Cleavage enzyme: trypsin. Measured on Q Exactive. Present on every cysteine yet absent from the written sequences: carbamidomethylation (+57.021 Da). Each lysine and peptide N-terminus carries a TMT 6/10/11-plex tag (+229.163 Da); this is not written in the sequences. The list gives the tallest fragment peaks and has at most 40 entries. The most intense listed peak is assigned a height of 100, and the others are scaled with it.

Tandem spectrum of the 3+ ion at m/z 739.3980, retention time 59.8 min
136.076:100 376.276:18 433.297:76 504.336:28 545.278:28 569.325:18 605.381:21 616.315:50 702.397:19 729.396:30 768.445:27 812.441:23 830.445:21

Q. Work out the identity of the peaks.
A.
Imm-Y: 136.076
y2: 433.297
b4: 616.315
b5: 729.396
y3: 504.336
b3: 545.278
y5: 768.445
b6-H2O: 812.441
b6: 830.445
y4: 605.381
y1: 376.276

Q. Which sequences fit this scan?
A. EADAITLDGGYIYTAGK, probability 99%

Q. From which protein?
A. Serotransferrin (meltf, A0A8M3B3G9), residues 407 to 423.